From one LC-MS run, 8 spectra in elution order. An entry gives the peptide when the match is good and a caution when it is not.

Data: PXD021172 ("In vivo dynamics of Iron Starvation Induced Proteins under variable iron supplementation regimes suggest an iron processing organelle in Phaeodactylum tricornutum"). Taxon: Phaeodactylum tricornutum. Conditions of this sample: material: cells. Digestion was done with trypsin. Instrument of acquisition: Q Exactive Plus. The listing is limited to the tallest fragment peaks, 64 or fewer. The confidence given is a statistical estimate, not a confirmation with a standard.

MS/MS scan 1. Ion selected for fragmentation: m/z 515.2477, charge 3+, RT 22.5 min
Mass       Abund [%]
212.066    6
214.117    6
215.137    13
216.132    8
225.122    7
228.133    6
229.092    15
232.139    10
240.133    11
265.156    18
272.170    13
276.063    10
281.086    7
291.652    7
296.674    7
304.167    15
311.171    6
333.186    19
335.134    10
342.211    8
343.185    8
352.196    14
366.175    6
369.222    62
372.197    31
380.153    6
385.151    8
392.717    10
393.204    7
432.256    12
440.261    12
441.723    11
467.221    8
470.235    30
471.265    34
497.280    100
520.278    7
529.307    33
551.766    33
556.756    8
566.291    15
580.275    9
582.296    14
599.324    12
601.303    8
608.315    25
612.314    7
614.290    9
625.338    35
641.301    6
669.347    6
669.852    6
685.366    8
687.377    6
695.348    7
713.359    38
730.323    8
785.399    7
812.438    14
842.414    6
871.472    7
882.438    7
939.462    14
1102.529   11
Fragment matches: y4 = 520.278, y6 +HQ = 785.399, y6^2 = 393.204, y7 +P = 882.438, y7^2 = 441.723, y8 +G = 939.462, y8^2 = 470.235, y9 +Y = 1102.529, y9^2 = 551.766, y10^2 +V = 601.303, b2 +(cam)-GN = 229.092, b2-NH3 = 212.066
Assignment: (cam)-GNNVYGPHQFPEK (prob. 0.55)

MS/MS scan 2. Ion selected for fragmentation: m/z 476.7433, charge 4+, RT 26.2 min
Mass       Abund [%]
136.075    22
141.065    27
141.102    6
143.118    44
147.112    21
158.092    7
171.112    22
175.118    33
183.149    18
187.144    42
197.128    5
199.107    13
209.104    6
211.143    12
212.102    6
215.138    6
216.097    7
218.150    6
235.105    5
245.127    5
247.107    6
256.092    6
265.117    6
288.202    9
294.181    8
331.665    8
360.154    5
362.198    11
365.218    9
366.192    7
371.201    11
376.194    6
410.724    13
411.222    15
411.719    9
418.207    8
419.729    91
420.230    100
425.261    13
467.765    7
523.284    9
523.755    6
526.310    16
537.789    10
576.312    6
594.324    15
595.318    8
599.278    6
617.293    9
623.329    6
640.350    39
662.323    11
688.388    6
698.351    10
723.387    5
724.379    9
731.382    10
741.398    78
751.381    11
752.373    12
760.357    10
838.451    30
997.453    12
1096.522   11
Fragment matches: y1 +R = 175.118, y4 +TKD(cam) = 576.312, y7 +EYE = 997.453, y8 +V = 1096.522, y9^2 +H = 617.293, y12^2 +NTA = 760.357, b2 +GI = 171.112, y1-NH3 = 158.092, a2 = 143.118, immonium Y = 136.075
Assignment: GITINTAHVEYETKD(cam)R (prob. 0.25) or GITINTAHVEYETK(cam)DR (prob. 0.05)
These differ only in where the modification sits.

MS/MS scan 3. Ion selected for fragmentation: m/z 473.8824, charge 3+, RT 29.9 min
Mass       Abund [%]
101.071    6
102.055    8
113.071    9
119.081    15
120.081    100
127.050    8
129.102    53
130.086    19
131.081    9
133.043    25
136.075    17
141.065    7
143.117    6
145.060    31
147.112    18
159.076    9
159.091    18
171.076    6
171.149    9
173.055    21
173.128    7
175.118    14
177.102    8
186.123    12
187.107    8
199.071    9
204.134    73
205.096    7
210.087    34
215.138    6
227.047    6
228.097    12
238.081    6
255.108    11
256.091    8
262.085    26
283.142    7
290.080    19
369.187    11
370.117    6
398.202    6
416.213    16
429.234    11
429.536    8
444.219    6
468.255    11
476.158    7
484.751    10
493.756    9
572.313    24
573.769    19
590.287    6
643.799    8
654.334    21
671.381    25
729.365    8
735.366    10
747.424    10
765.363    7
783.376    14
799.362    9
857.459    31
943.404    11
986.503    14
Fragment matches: y1 +K = 147.112, y2 +G = 204.134, y4 +PD = 416.213, y5 +R = 572.313, y6 +V = 671.381, y7 +W = 857.459, y7^2 = 429.234, y8 +E = 986.503, y8^2 = 493.756, y9^2 +C(cam) = 573.769, b2 +N(deam)G = 173.055, y1-H2O = 129.102, y1-NH3 = 130.086, y2-H2O = 186.123, y2-NH3 = 187.107, y4-H2O = 398.202, y8-H2O^2 = 484.751, y11-H2O^2 = 643.799, b3-H2O = 256.091, a2 = 145.060, int RPD = 369.187, int VRPD = 468.255, int C(cam)EW = 476.158, immonium E = 102.055, immonium C(cam) = 133.043, immonium W = 159.091
Assignment: N(deam)GTC(cam)EWVRPDGK (prob. 0.98)

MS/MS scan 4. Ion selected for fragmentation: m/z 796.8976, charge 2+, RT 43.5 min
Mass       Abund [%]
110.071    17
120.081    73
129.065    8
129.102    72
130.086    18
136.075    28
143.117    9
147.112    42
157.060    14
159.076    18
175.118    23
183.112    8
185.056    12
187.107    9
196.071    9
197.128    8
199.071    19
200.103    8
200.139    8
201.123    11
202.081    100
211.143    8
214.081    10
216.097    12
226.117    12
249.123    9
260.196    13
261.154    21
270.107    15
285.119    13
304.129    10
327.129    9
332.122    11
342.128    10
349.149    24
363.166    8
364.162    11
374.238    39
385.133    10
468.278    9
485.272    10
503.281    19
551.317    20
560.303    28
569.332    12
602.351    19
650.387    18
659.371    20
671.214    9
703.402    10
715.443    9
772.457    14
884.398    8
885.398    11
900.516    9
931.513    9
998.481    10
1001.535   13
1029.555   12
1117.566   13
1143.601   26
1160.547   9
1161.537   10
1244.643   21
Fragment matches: y1 +K = 147.112, y2 +L = 260.196, y3 +N = 374.238, y4 +E(cam) = 560.303, y5 +V = 659.371, y6 +L = 772.457, y7 +Q = 900.516, y8 +E = 1029.555, y9 +N = 1143.601, y10 +T = 1244.643, b2 +SN = 202.081, b3 +F = 349.149, y1-H2O = 129.102, y1-NH3 = 130.086, b2-NH3 = 185.056, b3-NH3 = 332.122, int TN = 216.097, int FT = 249.123, int NFT = 363.166, immonium F = 120.081
Assignment: SNFTNEQLVE(cam)NLK (prob. 0.50) or SNFTNE(cam)QLVENLK (prob. 0.05)
These differ only in where the modification sits.

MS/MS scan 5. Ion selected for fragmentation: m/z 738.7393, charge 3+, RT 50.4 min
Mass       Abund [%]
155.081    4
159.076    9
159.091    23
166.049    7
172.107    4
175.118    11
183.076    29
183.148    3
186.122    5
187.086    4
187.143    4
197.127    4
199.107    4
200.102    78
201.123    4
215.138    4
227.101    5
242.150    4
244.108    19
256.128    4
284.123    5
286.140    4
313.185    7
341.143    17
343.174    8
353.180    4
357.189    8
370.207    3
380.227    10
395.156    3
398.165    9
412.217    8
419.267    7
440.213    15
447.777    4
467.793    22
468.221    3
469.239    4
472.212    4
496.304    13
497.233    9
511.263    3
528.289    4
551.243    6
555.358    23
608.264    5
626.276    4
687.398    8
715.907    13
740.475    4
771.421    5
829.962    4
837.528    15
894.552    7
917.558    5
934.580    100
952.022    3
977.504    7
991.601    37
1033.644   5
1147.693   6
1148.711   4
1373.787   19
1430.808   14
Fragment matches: y1 +R = 175.118, y5 = 555.358, y7 +GK = 740.475, y8 +P = 837.528, y8^2 = 419.267, y9 +P = 934.580, y9^2 = 467.793, y10 +V = 1033.644, y11 +N = 1147.693, y13 +PE(cam) = 1430.808, y13^2 = 715.907, y15^2 +VE = 829.962, b2 +AQ = 200.102, b3 +I = 313.185, b4 +G = 370.207, y9-NH3 = 917.558, y14-H2O^2 = 771.421, b2-NH3 = 183.076, b4-NH3 = 353.180, a2 = 172.107, int PG = 155.081, int GK = 186.122, int VP = 197.127, int EP-CO = 199.107, int EP = 227.101, int QI = 242.150, int GW = 244.108, int PE(cam)-CO = 256.128, int PE(cam) = 284.123, int GWV = 343.174, int IGW = 357.189, int PPGK = 380.227, int PE(cam)N = 398.165, int PE(cam)NV = 497.233, immonium W = 159.091
Assignment: AQIGWVEPE(cam)NVPPGKPGLLR (prob. 0.55) or AQIGWVE(cam)PENVPPGKPGLLR (prob. 0.20)
These differ only in where the modification sits.

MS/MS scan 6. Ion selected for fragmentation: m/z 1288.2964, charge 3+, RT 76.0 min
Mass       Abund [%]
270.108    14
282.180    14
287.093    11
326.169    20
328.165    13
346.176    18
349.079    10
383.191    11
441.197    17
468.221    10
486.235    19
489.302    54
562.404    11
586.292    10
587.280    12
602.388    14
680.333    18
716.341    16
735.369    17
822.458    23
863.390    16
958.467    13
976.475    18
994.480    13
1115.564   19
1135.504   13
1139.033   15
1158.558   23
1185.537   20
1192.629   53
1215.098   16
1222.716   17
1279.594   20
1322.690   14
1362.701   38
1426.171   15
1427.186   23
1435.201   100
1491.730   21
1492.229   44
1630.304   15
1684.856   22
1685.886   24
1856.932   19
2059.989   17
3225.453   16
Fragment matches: none
Assignment: no peptide assigned

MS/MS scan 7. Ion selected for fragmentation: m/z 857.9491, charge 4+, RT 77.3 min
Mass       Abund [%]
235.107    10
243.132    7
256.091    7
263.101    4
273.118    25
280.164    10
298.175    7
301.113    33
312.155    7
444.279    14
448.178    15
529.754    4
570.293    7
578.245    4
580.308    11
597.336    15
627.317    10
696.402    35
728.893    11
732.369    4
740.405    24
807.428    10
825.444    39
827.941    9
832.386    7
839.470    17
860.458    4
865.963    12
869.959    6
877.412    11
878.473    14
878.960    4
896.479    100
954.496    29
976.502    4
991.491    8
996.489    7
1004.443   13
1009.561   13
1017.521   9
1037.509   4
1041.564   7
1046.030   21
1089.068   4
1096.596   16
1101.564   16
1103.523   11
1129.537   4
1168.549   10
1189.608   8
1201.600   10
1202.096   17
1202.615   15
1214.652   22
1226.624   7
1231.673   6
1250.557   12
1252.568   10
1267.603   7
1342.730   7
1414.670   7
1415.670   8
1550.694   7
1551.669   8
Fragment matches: y4 = 444.279, y5 +H(ox) = 597.336, y6 +V = 696.402, y7 +E = 825.444, y8 +A = 896.479, y9 +I = 1009.561, y10 +S = 1096.596, b5 = 570.293, b6 +G = 627.317, b7 +L = 740.405, b8 +V = 839.470, b9 +D = 954.496, b10 +F = 1101.564, b11 +L = 1214.652, b12 +K = 1342.730, b13^2 +N = 728.893, b15^2 +PT = 827.941, b16^2 +T = 878.473, b18^2 +YD = 1017.521, b19^2 +G = 1046.030, y5-NH3 = 580.308, y7-H2O = 807.428, b16-NH3^2 = 869.959, b19-NH3^2 = 1037.509, b22-H2O^2 = 1201.600, b22-NH3^2 = 1202.096, int DF-CO = 235.107, int LE = 243.132, int DF = 263.101, int PSI-H2O = 280.164, int PSI = 298.175, int PTTYD = 578.245
Assignment: RDNIAGLVDFLKNPTTYDGLESIAEVH(ox)PSIK (prob. 0.75)

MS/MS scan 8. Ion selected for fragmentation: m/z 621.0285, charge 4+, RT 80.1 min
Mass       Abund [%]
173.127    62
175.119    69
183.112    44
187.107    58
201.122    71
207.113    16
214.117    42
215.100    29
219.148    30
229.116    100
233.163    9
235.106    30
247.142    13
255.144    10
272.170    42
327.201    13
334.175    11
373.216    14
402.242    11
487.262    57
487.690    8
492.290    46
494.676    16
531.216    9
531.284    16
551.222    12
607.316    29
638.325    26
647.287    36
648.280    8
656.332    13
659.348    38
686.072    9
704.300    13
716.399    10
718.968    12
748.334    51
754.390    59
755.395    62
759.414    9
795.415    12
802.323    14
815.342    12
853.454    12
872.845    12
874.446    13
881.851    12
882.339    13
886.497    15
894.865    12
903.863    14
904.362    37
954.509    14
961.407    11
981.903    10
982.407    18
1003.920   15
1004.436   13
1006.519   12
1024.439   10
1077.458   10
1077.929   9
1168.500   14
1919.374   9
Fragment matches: y1 +R = 175.119, y2 +P = 272.170, y3 +T = 373.216, y4 +N = 487.262, y5 +C(cam) = 647.287, y6 +T = 748.334, y8 +FE = 1024.439, y10 +GS = 1168.500, y16^2 = 903.863, y18^2 +SI = 1003.920, y19^2 +F = 1077.458, b2 +ID = 229.116, y2-NH3 = 255.144, y16-H2O^2 = 894.865, a2 = 201.122, int VFS = 334.175
Assignment: IDVFSIDTGDIVGSFETC(cam)NTPR and a calcium ion in place of two protons (+37.947 Da), position not fixed by the fragments (prob. 0.90)